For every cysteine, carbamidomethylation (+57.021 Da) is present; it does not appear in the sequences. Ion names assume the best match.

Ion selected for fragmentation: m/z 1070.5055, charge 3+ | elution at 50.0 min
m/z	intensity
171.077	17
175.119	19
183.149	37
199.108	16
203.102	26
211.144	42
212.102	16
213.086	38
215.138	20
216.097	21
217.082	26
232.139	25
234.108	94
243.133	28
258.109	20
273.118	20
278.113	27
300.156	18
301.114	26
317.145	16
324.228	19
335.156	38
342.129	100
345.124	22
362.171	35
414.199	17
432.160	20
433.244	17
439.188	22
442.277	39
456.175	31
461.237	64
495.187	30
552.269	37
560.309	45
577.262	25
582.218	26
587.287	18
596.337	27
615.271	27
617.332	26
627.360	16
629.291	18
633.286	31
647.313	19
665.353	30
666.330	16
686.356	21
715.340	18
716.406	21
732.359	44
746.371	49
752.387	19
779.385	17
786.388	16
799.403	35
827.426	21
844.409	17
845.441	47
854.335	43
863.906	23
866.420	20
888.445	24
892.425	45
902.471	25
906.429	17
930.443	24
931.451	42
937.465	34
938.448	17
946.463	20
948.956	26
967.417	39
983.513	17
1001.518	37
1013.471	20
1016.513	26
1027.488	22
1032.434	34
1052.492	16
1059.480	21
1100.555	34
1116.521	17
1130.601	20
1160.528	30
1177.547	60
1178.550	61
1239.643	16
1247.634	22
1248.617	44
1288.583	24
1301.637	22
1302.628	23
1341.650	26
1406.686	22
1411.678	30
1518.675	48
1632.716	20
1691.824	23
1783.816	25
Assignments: y2 +TN 234.11, y3 +T 335.16, y4 +C 495.19, y5 +S 582.22, y8 +SNA 854.34, y9 +I 967.42, y11 +PI 1177.55, y14 +PDE 1518.68, y15 +N 1632.72, b7 746.37, b8 +V 845.44, b9 +G 902.47, b13 1301.64, b16 +LYN 1691.82, y2-H2O 216.10, y2-NH3 217.08, y3-H2O 317.15, y11-NH3 1160.53, y12-H2O 1288.58, b6-H2O 629.29, b8-H2O 827.43, b10-H2O 983.51, int. SNA 273.12, int. ADL 300.16, int. NAD 301.11, int. PII 324.23, int. PDE 342.13, int. PTY 362.17, int. NADL 414.20, int. NPDE 456.18, int. PTYV 461.24, int. PDEPI 552.27, int. PTYVV 560.31, int. PIISNA 596.34, int. PTYVVG 617.33, int. PDEPII 665.35, y11 isotope 1178.55
Match: GDIPTYVVGVNADLYNPDEPIISNASCTTN
Conf.: firm
Intensity explained: 45%; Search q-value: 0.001; Order not shown by the fragments: G1-V7, V10-D13, L14-Y15, P17-E19, P20-I21, S23-A25, T29-N30

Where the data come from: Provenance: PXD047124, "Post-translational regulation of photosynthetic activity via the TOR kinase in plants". Species of origin: Nicotiana benthamiana. Conditions of this sample: material: leaf; treatment: biotin labelling; time: 2 h; extract: streptavidin enrichment of biotinylated proteins. enzyme=trypsin. Instrument: Q Exactive; fragmentation: HCD.